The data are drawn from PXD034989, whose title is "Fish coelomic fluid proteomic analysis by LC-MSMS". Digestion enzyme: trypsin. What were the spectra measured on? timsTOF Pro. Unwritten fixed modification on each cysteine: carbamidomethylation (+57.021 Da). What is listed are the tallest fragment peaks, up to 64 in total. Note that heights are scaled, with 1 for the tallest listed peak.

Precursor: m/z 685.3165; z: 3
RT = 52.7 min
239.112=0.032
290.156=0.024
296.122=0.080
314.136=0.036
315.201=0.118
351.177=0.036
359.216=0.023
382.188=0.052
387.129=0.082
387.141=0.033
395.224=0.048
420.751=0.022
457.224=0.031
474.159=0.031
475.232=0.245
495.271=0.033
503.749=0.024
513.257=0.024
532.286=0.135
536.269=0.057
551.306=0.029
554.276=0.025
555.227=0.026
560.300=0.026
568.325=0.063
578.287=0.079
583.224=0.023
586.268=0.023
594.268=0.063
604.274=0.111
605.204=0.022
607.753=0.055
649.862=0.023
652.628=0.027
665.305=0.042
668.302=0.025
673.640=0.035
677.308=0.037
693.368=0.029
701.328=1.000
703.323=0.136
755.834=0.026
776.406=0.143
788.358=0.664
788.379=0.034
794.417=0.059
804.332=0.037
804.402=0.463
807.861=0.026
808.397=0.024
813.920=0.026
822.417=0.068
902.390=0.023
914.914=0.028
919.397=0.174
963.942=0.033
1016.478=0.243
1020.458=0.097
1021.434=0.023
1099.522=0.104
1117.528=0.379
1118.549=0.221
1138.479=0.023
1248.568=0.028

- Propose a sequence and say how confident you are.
  1) EPTIHPFPDTMSPECPAK - 99%

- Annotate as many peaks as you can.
  315.20 (y(3)), 475.23 (y(4)), 604.27 (y(5)), 701.33 (y(6)), 788.36 (y(7)), 919.40 (y(8)), 578.29 (b(5)), 822.42 (b(7)), 677.31 (b(12)++), 457.22 (y(4)-H2O), 586.27 (y(5)-H2O), 607.75 (y(11)-H2O++), 804.40 (b(7)-H2O), 1016.48 (b(9)-H2O), 1117.53 (b(10)-H2O), 1248.57 (b(11)-H2O), 668.30 (b(12)-H2O++), 794.42 (a(7)), 296.12 (int(PDT-H2O)), 314.14 (int(PDT)), 382.19 (int(HPF)), 387.13 (int(PEC)), 495.27 (int(IHPF)), 693.37 (int(PTIHPF))

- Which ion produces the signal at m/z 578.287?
  m/z 578.287, ion b(5), the first 5 residues (EPTIH), charge 1+.

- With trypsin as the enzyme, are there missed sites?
  Missed sites: 0.